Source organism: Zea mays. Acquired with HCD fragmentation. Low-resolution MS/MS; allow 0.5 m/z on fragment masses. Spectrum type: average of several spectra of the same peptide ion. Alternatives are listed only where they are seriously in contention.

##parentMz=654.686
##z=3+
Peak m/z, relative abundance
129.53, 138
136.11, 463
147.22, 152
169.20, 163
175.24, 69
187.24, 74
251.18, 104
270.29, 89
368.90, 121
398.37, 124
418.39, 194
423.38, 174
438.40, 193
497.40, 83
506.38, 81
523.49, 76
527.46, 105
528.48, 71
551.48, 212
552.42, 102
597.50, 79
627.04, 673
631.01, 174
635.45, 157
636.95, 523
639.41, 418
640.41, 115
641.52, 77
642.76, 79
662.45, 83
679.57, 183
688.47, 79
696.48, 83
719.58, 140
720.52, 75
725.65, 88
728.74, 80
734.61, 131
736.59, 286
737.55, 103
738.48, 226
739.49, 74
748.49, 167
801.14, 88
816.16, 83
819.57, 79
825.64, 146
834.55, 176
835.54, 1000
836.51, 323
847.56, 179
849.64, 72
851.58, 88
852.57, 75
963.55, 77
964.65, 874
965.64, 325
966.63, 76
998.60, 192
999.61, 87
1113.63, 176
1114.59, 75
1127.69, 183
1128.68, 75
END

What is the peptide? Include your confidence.
RIPALQGLDYPVSETRF
Match probability: 99%

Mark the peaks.
y3 +TRF	423.38
y4 +E	552.42
y5 +S	639.41
y6 +V	738.48
y7 +P	835.54
y7^2+	418.39
y8 +Y	998.60
y9 +D	1113.63
y11^2+ +GL	642.76
b2 +RI	270.29
b4 +PA	438.40
b5 +L	551.48
b6 +Q	679.57
b7 +G	736.59
b7^2+	368.90
b8 +L	849.64
b9 +D	964.65
b10 +Y	1127.69
b7-17	719.58
a5	523.49
b12^2+ or b6-17	662.45
imm. Y	136.11
y5 isotope	640.41
b7 isotope	737.55
y6 isotope	739.49
y7 isotope	836.51
b9 isotope	965.64
y8 isotope	999.61
y9 isotope	1114.59
b10 isotope	1128.68

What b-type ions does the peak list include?
b2, b4, b5, b6, b7, b8, b9 and b10.

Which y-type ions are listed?
y3, y4, y5, y6, y7, y8, y9 and y11.

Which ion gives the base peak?
m/z 835.54 is y7: the last 7 residues (PVSETRF), charge 1+.